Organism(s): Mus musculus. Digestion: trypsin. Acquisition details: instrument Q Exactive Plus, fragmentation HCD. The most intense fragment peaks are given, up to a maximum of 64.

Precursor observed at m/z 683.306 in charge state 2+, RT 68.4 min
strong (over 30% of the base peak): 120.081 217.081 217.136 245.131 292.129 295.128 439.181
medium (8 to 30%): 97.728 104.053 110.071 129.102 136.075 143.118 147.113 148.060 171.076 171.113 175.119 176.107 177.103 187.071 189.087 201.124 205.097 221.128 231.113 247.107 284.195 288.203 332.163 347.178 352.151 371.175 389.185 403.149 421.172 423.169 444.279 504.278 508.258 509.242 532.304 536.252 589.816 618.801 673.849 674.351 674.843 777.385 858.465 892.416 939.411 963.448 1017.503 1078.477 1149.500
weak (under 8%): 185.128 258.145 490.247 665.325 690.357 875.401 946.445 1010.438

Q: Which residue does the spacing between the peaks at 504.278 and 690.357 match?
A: The residue mass of tryptophan (W) is 186.079, which matches the gap of 186.079.

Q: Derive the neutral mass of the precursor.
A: Applying (m/z − 1.00728) × 2 yields 1364.597 Da.

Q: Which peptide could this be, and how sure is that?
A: TDADADSWSEIR 0.90

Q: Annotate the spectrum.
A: 217.081: b_2 | 892.416: y_7 | 777.385: y_6 | 963.448: y_8 | 1078.477: y_9 | 189.087: a_2 | 175.119: y_1 | 403.149: b_4 | 504.278: y_4 | 288.203: y_2 | 690.357: y_5

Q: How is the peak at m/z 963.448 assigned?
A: That's y_8 at m/z 963.448, in other words the last 8 residues (ADSWSEIR), charge 1+.